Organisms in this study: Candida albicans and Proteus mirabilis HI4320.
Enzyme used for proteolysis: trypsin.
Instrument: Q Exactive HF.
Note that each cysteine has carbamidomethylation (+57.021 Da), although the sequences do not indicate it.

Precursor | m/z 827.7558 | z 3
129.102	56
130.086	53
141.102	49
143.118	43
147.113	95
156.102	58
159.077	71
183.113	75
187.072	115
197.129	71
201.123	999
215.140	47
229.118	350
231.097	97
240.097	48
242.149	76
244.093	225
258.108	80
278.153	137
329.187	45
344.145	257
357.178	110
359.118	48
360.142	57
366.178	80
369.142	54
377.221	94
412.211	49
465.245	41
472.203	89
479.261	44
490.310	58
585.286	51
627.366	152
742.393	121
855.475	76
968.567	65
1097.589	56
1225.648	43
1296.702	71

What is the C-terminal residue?
Lysine, symbol K.

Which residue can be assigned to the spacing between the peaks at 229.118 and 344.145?
Here the gap is 115.027, a match for aspartate (D) with its residue mass of 115.027.

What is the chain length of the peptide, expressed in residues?
Residue count: 22.

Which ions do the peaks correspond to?
y1 +K 147.113, y2 +M 278.153, y3 +V 377.221, y4 +L 490.310, y5 +H 627.366, y6 +D 742.393, y7 +I 855.475, y8 +L 968.567, y9 +E 1097.589, y10 +Q 1225.648, y11 +A 1296.702, b2 +DL 229.118, b3 +D 344.145, b5 +AG 472.203, b6 +L 585.286, y1-H2O 129.102, y1-NH3 130.086, a2 201.123, int DA-CO 159.077, int DA 187.072, int LT-H2O 197.129, int LT 215.140, int TE 231.097, int EQ-H2O 240.097, int AGL 242.149, int DAG 244.093, int EQ 258.108, int LDAG 357.178, int TEE 360.142, int IDH 366.178, int DHLV 465.245, int LIDH 479.261

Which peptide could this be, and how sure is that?
DLDAGLLTEEQAQELIDHLVMK
P(correct): 99%